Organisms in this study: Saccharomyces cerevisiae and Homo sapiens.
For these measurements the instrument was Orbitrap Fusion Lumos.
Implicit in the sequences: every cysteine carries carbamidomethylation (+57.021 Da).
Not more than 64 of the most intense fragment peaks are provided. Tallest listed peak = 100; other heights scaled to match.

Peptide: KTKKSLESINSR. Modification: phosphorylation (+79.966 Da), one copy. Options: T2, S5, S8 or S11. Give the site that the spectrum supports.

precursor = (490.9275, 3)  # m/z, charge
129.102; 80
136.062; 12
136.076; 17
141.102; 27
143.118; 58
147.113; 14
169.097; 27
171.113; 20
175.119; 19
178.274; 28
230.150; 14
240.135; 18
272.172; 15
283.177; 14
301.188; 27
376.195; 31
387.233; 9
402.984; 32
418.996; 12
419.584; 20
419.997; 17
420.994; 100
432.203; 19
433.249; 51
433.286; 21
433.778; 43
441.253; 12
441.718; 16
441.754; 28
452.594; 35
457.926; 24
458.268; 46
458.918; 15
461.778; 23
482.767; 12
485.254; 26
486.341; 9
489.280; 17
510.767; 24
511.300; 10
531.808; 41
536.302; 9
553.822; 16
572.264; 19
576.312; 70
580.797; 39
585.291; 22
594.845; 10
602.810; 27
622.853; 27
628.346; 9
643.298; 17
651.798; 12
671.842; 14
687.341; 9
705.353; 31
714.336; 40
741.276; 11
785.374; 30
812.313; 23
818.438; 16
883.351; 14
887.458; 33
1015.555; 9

A modification at S5 accounts for b2+ at 230.150 and b4+ at 486.341, whereas one at T2 does not. Evidence: y5+ at 576.312, y6+ at 705.353 and y7+ at 818.438. Fits S5. Does not fit S8. Placement on S5 fits y3+ at 376.195, y5+ at 576.312 and y6+ at 705.353; placement on S11 does not. KTKKS[+79.9663]LESINSR, with S5 as the site.

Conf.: 99%
Peak labels: y1+ (175.119) | y3+ (376.195) | y4+ (489.280) | y5+ (576.312) | y6+ (705.353) | y7+ (818.438) | y11++ (671.842) | b2+ (230.150) | b4+ (486.341) | y6-H2O+ (687.341) | y8-H3PO4+ (887.458) | y9-H3PO4+ (1015.555) | y11-H3PO4++ (622.853) | b3-NH3++ (171.113) | parent-H3PO4+++ (458.268) | parent-NH3+++ (485.254)